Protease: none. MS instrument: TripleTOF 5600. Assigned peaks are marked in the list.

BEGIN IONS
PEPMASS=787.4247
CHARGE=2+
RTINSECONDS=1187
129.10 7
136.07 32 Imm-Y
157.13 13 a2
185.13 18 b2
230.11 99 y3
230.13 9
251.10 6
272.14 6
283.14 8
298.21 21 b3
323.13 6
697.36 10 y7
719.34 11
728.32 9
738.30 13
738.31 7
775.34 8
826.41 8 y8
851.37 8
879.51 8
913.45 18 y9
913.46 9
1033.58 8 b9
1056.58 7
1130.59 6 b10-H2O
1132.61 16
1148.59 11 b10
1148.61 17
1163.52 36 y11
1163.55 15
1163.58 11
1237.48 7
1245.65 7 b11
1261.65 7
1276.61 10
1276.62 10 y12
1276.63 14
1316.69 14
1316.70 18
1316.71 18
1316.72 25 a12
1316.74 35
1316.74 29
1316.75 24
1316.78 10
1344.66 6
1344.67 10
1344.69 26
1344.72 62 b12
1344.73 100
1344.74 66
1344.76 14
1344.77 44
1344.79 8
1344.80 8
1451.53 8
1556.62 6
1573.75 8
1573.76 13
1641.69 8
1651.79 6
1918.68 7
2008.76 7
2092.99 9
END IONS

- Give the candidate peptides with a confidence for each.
  AILLSYSERDPVPGG, probability 99%

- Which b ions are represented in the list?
  b2, b3, b9, b10, b11 and b12.